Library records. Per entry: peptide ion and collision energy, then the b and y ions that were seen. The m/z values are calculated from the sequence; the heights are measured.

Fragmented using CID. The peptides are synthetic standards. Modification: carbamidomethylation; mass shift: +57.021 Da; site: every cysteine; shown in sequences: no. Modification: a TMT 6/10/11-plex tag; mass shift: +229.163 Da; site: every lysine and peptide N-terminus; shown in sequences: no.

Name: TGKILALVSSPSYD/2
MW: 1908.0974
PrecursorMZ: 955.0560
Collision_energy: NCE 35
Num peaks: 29
297.108 30 y2
331.218 10 b1
384.140 20 y3
388.239 20 b2
481.193 290 y4
568.225 80 y5
578.397 420 b7^2
627.931 559 b8^2
655.257 70 y6
671.447 330 b9^2
714.963 220 b10^2
745.497 80 b3
754.325 90 y7
761.440 60 y12^2
763.490 60 b11^2
789.951 120 y13^2
807.006 320 b12^2
858.581 160 b4
867.409 90 y8
888.537 999 b13^2
938.447 260 y9
971.665 140 b5
1042.703 200 b6
1051.531 40 y10
1155.786 270 b7
1254.855 340 b8
1341.887 160 b9
1428.919 180 b10
1578.894 10 y13

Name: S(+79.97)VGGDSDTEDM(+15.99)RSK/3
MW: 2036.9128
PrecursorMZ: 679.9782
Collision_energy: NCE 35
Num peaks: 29
310.208 20 y3^2
376.276 130 y1
383.726 849 y4^2
397.169 120 b1
441.239 130 y5^2
463.308 100 y2
496.237 30 b2
505.761 50 y6^2
553.258 80 b3
556.284 999 y7^2
610.280 60 b4
613.798 60 y8^2
619.409 90 y3
657.314 819 y9^2
714.827 30 y10^2
725.307 350 b5
743.338 60 y11^2
766.444 20 y4
771.849 230 y12^2
788.313 30 b12^2
812.339 30 b6
821.383 290 y13^2
831.829 60 b13^2
881.471 20 y5
927.366 330 b7
1010.514 20 y6
1028.413 10 b8
1157.456 30 b9
1272.483 240 b10

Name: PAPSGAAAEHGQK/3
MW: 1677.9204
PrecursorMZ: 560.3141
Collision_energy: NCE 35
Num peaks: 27
327.223 10 b1
349.711 999 y4^2
376.276 719 y1
398.260 280 b2
414.232 80 y5^2
449.751 130 y6^2
485.269 110 y7^2
495.313 40 b3
504.334 480 y2
520.788 100 y8^2
549.299 140 y9^2
561.356 10 y3
582.345 50 b4
588.304 529 b11^2
592.815 40 y10^2
639.366 220 b5
641.341 450 y11^2
652.333 390 b12^2
676.860 70 y12^2
698.415 589 y4
710.403 410 b6
781.441 410 b7
827.457 140 y5
852.478 390 b8
898.494 70 y6
969.531 20 y7
981.520 939 b9

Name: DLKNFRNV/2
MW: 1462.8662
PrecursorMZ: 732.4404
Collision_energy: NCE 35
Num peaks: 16
345.197 120 b1
388.230 10 y3
458.281 20 b2
465.295 20 b4^2
503.803 10 y6^2
535.299 40 y4
538.829 30 b5^2
560.345 999 y7^2
616.879 240 b6^2
649.342 40 y5
673.901 709 b7^2
815.539 40 b3
929.582 50 b4
1006.600 20 y6
1076.651 20 b5
1119.684 110 y7

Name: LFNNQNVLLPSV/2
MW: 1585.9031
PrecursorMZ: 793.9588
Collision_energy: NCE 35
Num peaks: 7
302.171 490 y3
415.255 80 y4
528.339 30 y5
960.510 10 b6
1059.578 90 b7
1172.662 140 b8
1285.747 999 b9

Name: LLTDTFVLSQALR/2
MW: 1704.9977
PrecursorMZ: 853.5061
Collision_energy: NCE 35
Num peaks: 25
288.203 10 y2
343.254 390 b1
344.211 80 y6^2
359.240 20 y3
456.338 290 b2
487.299 30 y4
557.386 160 b3
574.331 130 y5
575.317 70 y10^2
672.413 999 b4
687.415 180 y6
773.461 150 b5
786.483 150 y7
920.529 290 b6
933.552 150 y8
1019.597 360 b7
1034.599 969 y9
1132.682 210 b8
1149.626 230 y10
1219.714 50 b9
1250.674 390 y11
1347.772 30 b10
1363.758 400 y12
1418.809 50 b11
1531.893 70 b12

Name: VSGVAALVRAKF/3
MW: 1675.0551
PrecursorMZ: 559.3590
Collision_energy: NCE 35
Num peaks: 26
329.239 141 b1
375.745 40 y4^2
416.271 61 b2
425.279 50 y5^2
473.292 71 b3
481.821 30 y6^2
517.340 40 y7^2
523.344 172 y2
541.848 272 b9^2
552.858 81 y8^2
572.361 121 b4
577.366 20 b10^2
594.381 373 y3
602.392 30 y9^2
630.903 161 y10^2
643.398 222 b5
674.419 999 y11^2
714.435 464 b6
750.482 131 y4
827.519 212 b7
849.551 20 y5
926.587 40 b8
962.635 20 y6
1033.672 20 y7
1104.709 30 y8
1347.831 10 y11

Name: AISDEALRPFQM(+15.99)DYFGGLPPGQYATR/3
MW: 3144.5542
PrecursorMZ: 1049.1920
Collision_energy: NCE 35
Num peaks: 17
445.230 125 y8^2
543.311 125 b8^2
616.350 500 b4
745.393 125 b5
860.432 999 b13^2
889.453 749 y8
929.514 125 b7
1015.498 250 b15^2
1030.980 250 y18^2
1072.520 125 b17^2
1116.580 125 y11
1129.062 624 b18^2
1201.092 250 y21^2
1265.613 624 y22^2
1366.642 125 y24^2
1423.184 125 y25^2
1426.711 874 y13

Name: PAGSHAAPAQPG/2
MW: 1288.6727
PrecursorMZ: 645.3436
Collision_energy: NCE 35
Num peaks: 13
301.151 20 y3
375.708 30 b6^2
411.227 70 b7^2
469.241 100 y5
495.272 60 b9^2
540.278 30 y6
559.301 999 b10^2
607.828 30 b11^2
750.410 80 b6
821.447 300 b7
892.427 20 y10
989.537 30 b9
1117.595 20 b10

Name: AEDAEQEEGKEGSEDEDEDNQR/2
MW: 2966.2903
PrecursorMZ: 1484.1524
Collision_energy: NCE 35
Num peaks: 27
417.220 120 y3
430.250 90 b2
532.247 50 y4
545.277 240 b3
661.290 440 y5
745.357 160 b5
776.317 110 y6
837.915 70 b11^2
905.360 999 y7
909.942 170 b13^2
1002.458 130 b7
1020.386 50 y8
1131.500 480 b8
1149.429 40 y9
1188.522 100 b9
1212.018 959 y19^2
1236.461 60 y10
1269.531 519 y20^2
1293.483 440 y11
1397.097 629 b21^2
1422.525 180 y12
1545.780 130 b10
1674.822 659 b11
1818.876 130 b13
1836.805 490 y14
1947.918 180 b14
1965.847 170 y15

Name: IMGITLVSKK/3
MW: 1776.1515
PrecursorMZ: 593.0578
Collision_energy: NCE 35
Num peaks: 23
188.642 33 y1^2
343.254 344 b1
367.270 65 y2^2
376.276 246 y1
410.786 311 y3^2
460.321 213 y4^2
474.295 213 b2
516.863 229 y5^2
531.316 147 b3
567.387 410 y6^2
644.400 180 b4
652.439 377 y8^2
701.449 164 b9^2
717.960 999 y9^2
733.534 98 y2
745.448 164 b5
820.566 311 y3
858.532 147 b6
919.634 115 y4
957.600 115 b7
1032.718 33 y5
1044.632 16 b8
1133.766 65 y6